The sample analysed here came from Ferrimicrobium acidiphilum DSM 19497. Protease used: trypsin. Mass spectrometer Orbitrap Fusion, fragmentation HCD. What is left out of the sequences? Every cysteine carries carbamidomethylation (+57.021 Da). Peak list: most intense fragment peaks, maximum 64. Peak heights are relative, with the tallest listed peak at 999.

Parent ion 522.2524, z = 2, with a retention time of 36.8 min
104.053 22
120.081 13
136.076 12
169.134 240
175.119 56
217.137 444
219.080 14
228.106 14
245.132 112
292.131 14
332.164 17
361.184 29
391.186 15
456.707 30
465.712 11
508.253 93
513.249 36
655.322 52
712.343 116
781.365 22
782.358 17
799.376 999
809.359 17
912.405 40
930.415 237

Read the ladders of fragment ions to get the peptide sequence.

Since the precursor at m/z 522.2524 has charge 2+, its neutral mass is 1042.490 Da.

Stepping through the y ions from the C-terminus, beginning from water plus a proton (19.018):
y1 175.119: +156.101 = R
y? 361.184: +186.065 = a gap, perhaps W, or A + D, or E + G
y? 508.253: +147.069 = F
y? 655.322: +147.069 = F
y? 712.343: +57.021 = G
y? 799.376: +87.033 = S
y? 930.415: +131.039 = M
Between the last y ion and the whole peptide (MH+): 113.08 = L/I

b ions, from the N-terminus, starting at a proton (1.007):
b2 245.132: +244.125 = a gap, perhaps F + P, or L/I + M
b3 332.164: +87.032 = S

The steps fix LMSGFF[gap 186.065]R, where a mass stands for residues that they leave open. Leu and Ile weigh the same, so both are written L.

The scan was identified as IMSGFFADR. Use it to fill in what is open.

AD weighs 186.064, for the gap of 186.065.
Its calculated mass is 1042.491 Da, and the precursor gives 1042.490.

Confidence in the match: 0.99
Fragment ions:
ion	m/z
y7	799.376
a2	217.137
y8	930.415
y6	712.343
b2	245.132
y4	508.253
y1	175.119
y5	655.322
y8-H2O	912.405
p-H2O^2+	513.249
y8-H2O^2+	456.707
y3	361.184
M immonium	104.053
y7-H2O	781.365
b3	332.164
y7-H2O^2+	391.186
int MS	219.080
int SGF	292.131
F immonium	120.081
y8^2+	465.712